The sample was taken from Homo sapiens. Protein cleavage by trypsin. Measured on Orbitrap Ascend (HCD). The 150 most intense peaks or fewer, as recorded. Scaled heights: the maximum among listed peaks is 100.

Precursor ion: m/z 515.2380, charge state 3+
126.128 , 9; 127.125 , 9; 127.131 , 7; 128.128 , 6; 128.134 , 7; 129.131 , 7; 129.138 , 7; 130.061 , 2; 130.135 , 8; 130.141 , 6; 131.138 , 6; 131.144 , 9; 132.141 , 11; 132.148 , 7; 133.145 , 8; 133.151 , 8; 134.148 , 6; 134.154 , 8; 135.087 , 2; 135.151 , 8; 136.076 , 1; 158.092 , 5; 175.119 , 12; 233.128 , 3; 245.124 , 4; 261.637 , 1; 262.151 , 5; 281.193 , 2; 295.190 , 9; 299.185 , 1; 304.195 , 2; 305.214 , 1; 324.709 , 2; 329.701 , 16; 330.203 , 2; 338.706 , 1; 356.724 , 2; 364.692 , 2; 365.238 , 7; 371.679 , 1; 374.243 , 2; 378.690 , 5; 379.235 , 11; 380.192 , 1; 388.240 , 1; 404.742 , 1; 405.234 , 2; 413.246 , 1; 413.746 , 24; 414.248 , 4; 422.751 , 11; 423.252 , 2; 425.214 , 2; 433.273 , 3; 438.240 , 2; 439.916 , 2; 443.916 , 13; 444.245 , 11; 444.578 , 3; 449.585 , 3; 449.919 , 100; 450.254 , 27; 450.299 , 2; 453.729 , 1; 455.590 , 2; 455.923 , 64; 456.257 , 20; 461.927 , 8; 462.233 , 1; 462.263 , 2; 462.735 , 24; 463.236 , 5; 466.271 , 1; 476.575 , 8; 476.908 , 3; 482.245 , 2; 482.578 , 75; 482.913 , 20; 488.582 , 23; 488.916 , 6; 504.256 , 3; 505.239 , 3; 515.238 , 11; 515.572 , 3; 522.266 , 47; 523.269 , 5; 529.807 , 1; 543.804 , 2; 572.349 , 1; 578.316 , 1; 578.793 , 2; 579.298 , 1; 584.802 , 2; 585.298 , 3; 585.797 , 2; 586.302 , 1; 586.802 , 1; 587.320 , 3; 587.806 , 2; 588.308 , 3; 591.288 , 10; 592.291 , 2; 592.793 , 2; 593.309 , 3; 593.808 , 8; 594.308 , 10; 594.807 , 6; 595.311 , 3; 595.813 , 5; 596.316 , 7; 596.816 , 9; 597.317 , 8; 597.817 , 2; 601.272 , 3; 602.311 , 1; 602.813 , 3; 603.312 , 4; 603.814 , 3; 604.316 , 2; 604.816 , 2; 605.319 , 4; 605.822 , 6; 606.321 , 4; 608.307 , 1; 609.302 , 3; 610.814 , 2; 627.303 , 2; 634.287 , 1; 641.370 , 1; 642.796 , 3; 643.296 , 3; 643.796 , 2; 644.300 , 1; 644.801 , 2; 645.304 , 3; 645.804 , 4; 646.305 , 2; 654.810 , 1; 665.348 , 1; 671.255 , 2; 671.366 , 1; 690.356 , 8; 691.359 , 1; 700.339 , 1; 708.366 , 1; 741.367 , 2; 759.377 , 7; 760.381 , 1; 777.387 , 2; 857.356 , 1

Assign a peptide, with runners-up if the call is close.
[+304.2071]-QRS[+79.9663]VS[+79.9663]PYSR - very high

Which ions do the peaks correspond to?
126.13: reporter, 127.13: reporter, 127.13: reporter, 128.13: reporter, 128.13: reporter, 129.13: reporter, 129.14: reporter, 130.14: reporter, 130.14: reporter, 131.14: reporter, 131.14: reporter, 132.14: reporter, 132.15: reporter, 133.15: reporter, 133.15: reporter, 134.15: reporter, 134.15: reporter, 135.15: reporter, 136.08: immonium Y, 158.09: y1-17, 175.12: y1, 245.12: y2-17, 261.64: y4^2, 262.15: y2, 295.19: b2^2, 305.21: intact tag, 329.70: b3-98^2, 330.20: b3-98^2 M+1, 378.69: b3^2, 379.24: b4-98^2, 425.21: y3, 433.27: b1, 462.74: b5-98^2, 463.24: b5-98^2 M+1, 482.58: prec-98^3, 482.91: prec-98^3 M+1, 504.26: y4-18, 505.24: y4-17, 515.24: prec^3, 515.57: prec^3 M+1, 522.27: y4, 523.27: y4 M+1, 572.35: b2-17, 591.29: y5-98, 592.29: y5-98 M+1, 671.26: y5-18, 690.36: y6-98, 691.36: y6-98 M+1, 857.36: y7-98